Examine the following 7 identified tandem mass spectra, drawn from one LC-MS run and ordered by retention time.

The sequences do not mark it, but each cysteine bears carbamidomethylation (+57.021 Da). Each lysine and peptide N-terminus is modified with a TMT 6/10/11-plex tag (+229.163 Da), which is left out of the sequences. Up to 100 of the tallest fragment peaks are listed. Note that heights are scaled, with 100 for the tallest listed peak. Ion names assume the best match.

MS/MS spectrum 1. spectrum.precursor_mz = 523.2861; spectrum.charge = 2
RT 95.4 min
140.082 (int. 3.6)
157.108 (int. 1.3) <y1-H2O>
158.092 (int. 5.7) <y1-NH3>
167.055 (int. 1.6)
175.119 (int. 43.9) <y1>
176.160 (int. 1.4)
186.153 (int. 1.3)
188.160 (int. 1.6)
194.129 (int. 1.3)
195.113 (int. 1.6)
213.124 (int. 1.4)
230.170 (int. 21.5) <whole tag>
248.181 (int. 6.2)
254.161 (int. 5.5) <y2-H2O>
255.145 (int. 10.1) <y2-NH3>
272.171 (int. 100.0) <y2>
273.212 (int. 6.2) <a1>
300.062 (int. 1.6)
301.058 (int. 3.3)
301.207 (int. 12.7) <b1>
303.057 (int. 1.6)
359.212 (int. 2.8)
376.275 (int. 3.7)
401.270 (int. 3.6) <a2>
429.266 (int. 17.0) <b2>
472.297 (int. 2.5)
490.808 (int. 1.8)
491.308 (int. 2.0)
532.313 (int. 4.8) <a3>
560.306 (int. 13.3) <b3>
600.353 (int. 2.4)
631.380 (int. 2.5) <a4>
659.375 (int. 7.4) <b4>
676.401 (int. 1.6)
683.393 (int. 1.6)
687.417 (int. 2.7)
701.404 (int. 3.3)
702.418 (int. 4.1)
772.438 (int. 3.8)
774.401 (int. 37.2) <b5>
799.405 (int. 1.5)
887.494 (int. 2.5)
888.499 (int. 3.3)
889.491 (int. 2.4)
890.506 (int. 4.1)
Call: AQMVDPR
Assignment confidence: 0.98
Precursor error: -1.2 ppm; Intensity explained: 80%; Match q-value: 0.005; Protein: Matrix metalloproteinase-9 (MMP9, P14780); Organism: Homo sapiens; Observed mass: 1044.558 Da

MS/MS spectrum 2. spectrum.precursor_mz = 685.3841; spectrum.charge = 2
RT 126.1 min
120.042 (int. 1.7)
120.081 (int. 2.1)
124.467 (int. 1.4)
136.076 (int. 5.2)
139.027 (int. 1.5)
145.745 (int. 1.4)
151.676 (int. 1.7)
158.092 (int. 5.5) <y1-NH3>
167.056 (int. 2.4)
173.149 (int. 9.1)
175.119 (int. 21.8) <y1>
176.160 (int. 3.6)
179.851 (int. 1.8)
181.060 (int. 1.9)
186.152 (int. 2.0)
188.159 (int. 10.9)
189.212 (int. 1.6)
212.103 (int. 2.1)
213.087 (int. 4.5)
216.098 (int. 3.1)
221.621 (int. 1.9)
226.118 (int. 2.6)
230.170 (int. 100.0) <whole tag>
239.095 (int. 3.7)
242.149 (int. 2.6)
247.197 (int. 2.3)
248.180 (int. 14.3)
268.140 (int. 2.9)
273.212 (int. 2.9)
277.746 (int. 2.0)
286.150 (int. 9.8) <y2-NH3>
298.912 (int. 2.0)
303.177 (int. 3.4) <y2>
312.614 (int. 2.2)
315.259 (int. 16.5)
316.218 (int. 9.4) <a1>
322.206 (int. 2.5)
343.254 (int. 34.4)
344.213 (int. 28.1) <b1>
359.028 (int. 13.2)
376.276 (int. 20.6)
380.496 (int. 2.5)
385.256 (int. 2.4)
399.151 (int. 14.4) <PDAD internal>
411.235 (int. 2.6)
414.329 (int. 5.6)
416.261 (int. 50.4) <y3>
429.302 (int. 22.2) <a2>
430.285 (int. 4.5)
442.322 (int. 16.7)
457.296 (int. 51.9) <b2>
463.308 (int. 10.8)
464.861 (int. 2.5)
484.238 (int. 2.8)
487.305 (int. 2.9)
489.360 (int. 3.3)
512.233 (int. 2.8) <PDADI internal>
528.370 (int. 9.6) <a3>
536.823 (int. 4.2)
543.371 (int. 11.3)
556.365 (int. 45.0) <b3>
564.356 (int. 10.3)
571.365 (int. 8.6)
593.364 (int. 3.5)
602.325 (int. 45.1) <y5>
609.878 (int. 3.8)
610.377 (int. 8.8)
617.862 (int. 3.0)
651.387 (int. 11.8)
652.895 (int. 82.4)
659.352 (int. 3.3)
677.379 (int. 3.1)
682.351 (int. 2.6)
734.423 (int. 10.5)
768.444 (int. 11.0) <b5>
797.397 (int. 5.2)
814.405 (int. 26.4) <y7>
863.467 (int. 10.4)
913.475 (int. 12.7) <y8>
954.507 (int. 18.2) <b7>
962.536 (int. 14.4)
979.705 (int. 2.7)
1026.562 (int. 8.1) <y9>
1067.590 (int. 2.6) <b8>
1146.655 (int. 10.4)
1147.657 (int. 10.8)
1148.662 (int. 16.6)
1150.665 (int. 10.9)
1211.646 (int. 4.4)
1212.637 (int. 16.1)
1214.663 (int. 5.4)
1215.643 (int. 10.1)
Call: NLVPDADIQR
Assignment confidence: 0.99
Precursor error: -2.0 ppm; Intensity explained: 49%; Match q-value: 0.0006; Protein: Phytanoyl-CoA dioxygenase, peroxisomal (PHYH, O14832); Organism: Homo sapiens; Observed mass: 1368.754 Da

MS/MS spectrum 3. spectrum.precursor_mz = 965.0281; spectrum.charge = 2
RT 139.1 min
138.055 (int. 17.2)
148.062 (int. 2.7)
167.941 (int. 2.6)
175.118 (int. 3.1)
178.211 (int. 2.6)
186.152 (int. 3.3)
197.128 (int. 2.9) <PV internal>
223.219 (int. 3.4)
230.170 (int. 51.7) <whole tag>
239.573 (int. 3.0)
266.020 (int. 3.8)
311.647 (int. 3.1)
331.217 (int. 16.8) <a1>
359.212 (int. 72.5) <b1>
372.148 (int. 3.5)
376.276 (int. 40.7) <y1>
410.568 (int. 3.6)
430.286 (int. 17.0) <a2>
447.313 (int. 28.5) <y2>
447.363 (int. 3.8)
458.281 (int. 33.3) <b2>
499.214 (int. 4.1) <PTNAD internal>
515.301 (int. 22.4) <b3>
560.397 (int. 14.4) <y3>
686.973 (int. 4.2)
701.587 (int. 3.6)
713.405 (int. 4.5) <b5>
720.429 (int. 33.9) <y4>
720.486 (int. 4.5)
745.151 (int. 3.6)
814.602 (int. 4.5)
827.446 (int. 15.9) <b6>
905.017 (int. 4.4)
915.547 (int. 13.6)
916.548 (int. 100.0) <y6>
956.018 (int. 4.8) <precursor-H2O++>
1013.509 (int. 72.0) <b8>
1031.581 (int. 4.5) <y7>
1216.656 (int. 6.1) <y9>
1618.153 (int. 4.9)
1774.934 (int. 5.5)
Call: EVGPTNADPVCLAK
Assignment confidence: 0.99
Precursor error: -1.4 ppm; Intensity explained: 84%; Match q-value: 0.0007; Protein: Ceruloplasmin (CP, P00450); Organism: Homo sapiens; Observed mass: 1928.042 Da

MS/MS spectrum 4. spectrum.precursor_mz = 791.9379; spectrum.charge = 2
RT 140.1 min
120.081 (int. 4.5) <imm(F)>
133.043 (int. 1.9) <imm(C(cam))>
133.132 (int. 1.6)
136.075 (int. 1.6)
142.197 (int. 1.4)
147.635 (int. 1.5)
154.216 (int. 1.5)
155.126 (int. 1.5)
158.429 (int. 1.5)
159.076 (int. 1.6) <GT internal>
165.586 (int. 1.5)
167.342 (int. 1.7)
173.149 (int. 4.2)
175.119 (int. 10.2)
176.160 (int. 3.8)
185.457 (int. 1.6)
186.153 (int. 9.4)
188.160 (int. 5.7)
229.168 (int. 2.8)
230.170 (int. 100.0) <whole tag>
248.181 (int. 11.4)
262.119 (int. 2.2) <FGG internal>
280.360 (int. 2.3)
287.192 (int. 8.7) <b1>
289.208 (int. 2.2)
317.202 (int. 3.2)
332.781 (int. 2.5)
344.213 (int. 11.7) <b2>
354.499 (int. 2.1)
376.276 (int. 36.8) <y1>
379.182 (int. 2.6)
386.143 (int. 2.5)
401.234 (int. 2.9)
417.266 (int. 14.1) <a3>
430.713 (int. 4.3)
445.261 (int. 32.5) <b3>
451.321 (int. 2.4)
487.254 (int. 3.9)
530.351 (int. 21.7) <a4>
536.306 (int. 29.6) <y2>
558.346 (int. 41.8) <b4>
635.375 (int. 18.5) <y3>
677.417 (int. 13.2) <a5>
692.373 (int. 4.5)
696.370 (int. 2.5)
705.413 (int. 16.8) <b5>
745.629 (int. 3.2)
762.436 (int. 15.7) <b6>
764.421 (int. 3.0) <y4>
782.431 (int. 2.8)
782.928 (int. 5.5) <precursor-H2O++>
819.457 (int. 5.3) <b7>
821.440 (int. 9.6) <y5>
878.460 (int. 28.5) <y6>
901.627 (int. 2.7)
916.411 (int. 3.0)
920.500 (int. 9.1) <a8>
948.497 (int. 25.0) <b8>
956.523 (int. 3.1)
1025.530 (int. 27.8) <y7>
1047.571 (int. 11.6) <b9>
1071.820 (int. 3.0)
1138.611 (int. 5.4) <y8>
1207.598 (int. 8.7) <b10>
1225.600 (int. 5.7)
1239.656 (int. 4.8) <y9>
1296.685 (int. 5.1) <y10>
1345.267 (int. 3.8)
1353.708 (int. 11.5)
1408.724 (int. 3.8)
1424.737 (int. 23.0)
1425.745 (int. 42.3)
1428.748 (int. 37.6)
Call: GGTLFGGEVCK
Assignment confidence: 0.99
Precursor error: +1.4 ppm; Intensity explained: 68%; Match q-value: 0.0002; Protein: Lamina-associated polypeptide 2, isoform alpha (TMPO, P42166); Organism: Homo sapiens; Observed mass: 1581.861 Da

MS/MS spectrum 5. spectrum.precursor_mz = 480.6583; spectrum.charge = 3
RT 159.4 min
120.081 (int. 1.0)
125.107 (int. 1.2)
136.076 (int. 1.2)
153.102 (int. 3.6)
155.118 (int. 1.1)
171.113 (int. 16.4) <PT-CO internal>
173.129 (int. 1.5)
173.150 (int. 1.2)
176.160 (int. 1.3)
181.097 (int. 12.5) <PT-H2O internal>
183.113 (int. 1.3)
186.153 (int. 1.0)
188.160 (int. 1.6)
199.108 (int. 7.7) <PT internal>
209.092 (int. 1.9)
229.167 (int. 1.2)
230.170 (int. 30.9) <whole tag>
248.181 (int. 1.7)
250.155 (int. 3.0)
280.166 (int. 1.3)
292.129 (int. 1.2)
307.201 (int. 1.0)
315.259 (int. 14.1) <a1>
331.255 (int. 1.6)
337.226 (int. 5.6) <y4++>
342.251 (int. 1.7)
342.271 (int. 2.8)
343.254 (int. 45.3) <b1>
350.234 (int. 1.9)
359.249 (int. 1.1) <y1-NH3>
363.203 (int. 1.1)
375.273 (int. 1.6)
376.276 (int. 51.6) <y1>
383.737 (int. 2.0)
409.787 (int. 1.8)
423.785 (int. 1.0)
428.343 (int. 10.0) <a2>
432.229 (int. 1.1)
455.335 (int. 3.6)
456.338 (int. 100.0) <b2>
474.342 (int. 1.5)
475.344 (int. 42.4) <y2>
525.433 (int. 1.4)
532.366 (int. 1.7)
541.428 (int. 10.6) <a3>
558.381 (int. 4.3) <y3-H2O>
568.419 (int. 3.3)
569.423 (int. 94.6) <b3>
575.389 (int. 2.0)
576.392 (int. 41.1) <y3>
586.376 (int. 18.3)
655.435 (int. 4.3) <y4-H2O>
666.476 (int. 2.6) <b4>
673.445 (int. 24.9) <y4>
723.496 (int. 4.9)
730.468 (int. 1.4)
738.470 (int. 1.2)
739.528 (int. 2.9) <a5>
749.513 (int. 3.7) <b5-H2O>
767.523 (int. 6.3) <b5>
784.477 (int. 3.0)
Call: LLLPTPTVK
Assignment confidence: 0.99
Precursor error: +0.1 ppm; Intensity explained: 86%; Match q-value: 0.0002; Protein: Cell division cycle and apoptosis regulator protein 1 (CCAR1, Q8IX12); Organism: Homo sapiens; Observed mass: 1438.953 Da

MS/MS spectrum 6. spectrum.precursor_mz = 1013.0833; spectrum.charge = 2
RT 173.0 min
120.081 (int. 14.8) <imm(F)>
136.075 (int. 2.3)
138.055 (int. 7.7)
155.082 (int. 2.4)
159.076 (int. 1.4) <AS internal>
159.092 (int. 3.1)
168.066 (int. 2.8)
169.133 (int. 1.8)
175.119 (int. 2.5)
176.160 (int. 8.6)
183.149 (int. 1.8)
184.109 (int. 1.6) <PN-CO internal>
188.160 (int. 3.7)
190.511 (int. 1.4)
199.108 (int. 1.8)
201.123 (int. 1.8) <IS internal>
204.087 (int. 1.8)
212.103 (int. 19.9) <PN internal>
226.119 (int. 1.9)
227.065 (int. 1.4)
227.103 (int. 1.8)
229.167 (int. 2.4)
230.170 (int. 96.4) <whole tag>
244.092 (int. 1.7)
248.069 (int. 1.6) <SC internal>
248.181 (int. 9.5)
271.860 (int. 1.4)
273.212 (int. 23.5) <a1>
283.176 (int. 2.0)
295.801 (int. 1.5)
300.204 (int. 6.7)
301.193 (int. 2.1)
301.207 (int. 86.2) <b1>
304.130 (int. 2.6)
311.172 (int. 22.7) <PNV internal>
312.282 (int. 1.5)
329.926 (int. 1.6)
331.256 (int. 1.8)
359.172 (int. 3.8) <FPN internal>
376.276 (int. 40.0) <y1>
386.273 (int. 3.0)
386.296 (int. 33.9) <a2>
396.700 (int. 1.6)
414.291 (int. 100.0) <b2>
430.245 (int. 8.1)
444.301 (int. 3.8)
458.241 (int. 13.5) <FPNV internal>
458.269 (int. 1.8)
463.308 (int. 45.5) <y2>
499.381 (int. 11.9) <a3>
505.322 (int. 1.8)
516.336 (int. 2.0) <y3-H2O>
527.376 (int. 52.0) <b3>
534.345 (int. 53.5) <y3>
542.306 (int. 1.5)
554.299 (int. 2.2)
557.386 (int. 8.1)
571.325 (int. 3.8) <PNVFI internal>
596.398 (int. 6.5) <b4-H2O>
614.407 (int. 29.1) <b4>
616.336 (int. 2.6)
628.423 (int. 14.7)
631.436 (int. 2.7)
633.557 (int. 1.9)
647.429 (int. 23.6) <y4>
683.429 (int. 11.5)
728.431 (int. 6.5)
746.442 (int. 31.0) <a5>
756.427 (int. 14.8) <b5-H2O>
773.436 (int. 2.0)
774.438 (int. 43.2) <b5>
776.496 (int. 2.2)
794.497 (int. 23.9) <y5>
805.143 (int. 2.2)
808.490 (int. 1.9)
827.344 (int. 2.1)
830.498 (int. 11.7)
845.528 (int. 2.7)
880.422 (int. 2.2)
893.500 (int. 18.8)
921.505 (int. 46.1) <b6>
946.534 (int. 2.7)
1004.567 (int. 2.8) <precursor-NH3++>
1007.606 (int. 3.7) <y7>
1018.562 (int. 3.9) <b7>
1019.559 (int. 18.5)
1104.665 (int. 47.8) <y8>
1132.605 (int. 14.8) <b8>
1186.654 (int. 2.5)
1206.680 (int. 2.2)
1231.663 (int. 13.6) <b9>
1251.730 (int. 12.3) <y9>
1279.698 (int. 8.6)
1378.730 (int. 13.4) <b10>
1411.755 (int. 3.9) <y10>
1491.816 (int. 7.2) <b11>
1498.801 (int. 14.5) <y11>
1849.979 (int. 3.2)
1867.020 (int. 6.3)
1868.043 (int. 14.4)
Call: AIISCFPNVFIASK
Assignment confidence: 0.99
Precursor error: -0.7 ppm; Intensity explained: 79%; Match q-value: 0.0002; Protein: Beta-1,3-galactosyl-O-glycosyl-glycoprotein beta-1,6-N-acetylglucosaminyltransferase 3 (GCNT3, O95395); Organism: Homo sapiens; Observed mass: 2024.152 Da

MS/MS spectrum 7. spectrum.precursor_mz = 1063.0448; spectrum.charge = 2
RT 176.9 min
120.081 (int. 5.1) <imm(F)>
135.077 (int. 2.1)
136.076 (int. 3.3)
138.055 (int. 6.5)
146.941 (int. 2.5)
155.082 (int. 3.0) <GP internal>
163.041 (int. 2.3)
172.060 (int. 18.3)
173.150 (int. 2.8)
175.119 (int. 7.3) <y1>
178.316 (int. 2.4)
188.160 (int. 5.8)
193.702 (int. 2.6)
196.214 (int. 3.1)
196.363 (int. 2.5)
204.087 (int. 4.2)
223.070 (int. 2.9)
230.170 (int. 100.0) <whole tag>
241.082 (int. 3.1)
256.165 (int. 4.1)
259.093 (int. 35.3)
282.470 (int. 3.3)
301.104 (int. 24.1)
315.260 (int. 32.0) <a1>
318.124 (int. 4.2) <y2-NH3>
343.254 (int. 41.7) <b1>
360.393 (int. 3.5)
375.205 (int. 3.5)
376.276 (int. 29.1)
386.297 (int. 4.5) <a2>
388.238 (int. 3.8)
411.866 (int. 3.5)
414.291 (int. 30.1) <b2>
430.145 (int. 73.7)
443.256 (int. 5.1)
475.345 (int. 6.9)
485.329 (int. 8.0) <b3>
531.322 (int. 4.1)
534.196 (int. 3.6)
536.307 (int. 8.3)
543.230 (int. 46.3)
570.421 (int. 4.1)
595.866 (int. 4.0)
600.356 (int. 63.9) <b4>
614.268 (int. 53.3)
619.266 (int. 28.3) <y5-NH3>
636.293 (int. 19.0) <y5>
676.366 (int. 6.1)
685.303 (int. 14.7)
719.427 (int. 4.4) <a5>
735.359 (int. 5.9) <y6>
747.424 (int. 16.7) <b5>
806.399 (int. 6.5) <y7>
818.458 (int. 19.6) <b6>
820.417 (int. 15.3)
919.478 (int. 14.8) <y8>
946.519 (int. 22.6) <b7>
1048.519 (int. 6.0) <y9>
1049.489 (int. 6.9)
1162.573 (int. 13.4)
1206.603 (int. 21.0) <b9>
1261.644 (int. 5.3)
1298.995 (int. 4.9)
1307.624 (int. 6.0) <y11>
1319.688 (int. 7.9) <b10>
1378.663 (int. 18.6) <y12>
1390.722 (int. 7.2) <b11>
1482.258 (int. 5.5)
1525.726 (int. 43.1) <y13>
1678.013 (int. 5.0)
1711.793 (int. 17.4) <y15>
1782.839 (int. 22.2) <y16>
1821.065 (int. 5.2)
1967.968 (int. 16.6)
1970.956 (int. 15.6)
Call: LAADFAQMELAVGPFCR
Assignment confidence: 0.99
Precursor error: +2.4 ppm; Intensity explained: 54%; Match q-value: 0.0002; Protein: Conserved oligomeric Golgi complex subunit 5 (COG5, Q9UP83); Organism: Homo sapiens; Observed mass: 2124.075 Da

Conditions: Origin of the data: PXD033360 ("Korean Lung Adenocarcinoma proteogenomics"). The sample originates from Homo sapiens. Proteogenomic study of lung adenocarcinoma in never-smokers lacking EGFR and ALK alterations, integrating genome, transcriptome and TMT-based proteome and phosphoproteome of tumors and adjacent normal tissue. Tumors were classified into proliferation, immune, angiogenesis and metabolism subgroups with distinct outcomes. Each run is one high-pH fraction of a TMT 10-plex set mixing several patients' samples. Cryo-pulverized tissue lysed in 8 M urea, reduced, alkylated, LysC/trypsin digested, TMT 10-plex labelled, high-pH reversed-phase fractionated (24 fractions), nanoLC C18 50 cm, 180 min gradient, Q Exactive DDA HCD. The sample: material: lung tissue; clinical group: never-smoker lung adenocarcinoma without EGFR or ALK alteration; extract: tryptic peptides, high-pH reversed-phase fraction, global proteome; fraction: 9. Proteins were proteolysed with trypsin. Instrument = Q Exactive; fragmentation = HCD.